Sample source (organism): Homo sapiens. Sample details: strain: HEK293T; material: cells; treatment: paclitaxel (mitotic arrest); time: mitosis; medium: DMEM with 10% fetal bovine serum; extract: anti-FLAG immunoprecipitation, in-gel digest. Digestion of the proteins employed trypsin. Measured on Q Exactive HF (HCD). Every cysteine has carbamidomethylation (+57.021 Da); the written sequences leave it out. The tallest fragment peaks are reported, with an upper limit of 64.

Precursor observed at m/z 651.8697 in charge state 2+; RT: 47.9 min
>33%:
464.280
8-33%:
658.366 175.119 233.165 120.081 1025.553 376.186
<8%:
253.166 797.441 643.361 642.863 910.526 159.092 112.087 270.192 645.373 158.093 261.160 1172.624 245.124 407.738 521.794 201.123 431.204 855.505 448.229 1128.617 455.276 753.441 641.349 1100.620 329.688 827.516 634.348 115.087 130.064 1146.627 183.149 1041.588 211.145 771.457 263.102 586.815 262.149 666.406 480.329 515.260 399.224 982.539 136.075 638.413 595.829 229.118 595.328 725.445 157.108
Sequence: LFDIRPIWSR
Conf.: firm, 99%
PTMs: none | Chemical formula: C62H95N17O14 | Monoisotopic mass: 1301.7244 Da | Error: +0.3 ppm | Matched intensity: 91% | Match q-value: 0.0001 | Source protein: General transcription factor 3C polypeptide 5 (GTF3C5, Q9Y5Q8) | Protein positions: 257-266 | Species: Homo sapiens | Residues whose order the peaks leave open: P6-I7
Marked peaks:
- 464.280: y7²⁺
- 658.366: y5
- 175.119: y1
- 233.165: a2
- 120.081: imm(F)
- 1025.553: y8-NH3
- 376.186: b3
- 797.441: y6-NH3
- 643.361: prec-NH3²⁺
- 642.863: prec-H2O²⁺
- 910.526: y7-NH3
- 159.092: imm(W)
- 112.087: imm(R-NH3)
- 270.192: internal-IR
- 645.373: b5
- 158.093: y1-NH3
- 261.160: b2
- 1172.624: y9-NH3
- 245.124: y2-NH3
- 407.738: y6²⁺
- 521.794: y8²⁺
- 201.123: internal-DI-CO
- 431.204: y3-NH3
- 855.505: b7
- 448.229: y3
- 1128.617: b9
- 455.276: y7-H2O²⁺
- 1100.620: a9
- 329.688: y5²⁺
- 827.516: a7
- 183.149: internal-PI-CO
- 1041.588: b8
- 211.145: internal-PI
- 263.102: internal-FD
- 586.815: y9-NH3²⁺
- 262.149: y2
- 480.329: internal-IRPI
- 399.224: y6-NH3²⁺
- 595.829: y9²⁺ iso1
- 229.118: internal-DI
- 595.328: y9²⁺
- 157.108: y1-H2O